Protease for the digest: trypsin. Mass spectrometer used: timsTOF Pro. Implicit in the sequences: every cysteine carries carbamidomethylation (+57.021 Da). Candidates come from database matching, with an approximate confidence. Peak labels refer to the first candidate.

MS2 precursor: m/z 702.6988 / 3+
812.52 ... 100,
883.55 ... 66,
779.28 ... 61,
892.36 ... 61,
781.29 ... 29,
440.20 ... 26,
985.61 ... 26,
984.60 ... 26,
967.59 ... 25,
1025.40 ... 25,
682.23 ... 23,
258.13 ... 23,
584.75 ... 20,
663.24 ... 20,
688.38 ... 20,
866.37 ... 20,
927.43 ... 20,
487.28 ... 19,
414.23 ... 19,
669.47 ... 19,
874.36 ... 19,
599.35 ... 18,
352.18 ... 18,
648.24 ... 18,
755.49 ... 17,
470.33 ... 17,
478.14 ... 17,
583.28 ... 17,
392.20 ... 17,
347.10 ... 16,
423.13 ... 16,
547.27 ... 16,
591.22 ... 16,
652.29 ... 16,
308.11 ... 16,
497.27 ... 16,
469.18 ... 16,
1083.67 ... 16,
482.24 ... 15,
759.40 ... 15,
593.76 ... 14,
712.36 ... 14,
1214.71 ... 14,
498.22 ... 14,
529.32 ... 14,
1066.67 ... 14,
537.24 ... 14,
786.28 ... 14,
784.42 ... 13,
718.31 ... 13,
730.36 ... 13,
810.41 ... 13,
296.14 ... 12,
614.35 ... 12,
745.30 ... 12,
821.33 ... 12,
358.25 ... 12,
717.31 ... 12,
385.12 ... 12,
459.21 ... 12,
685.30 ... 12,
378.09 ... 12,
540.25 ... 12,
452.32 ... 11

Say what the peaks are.
m/z 347.10: int. CDA
m/z 423.13: b3
m/z 452.32: y4-H2O
m/z 470.33: y4
m/z 591.22: b5
m/z 648.24: b6
m/z 755.49: y7
m/z 779.28: b7
m/z 812.52: y8
m/z 874.36: b8-H2O
m/z 883.55: y9
m/z 892.36: b8
m/z 984.60: y10
m/z 985.61: y10 M+1
m/z 1083.67: y11
m/z 1214.71: y12

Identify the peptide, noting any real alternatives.
FCDAPGMIMVTAGSVVLPLK - high

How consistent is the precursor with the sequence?
Calc. m/z 702.6981, error +1.1 ppm.

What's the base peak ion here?
The peak at m/z 812.52 comes from y8, that is, the last 8 residues (GSVVLPLK), charge 1+.

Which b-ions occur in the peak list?
b3, b5, b6, b7 and b8.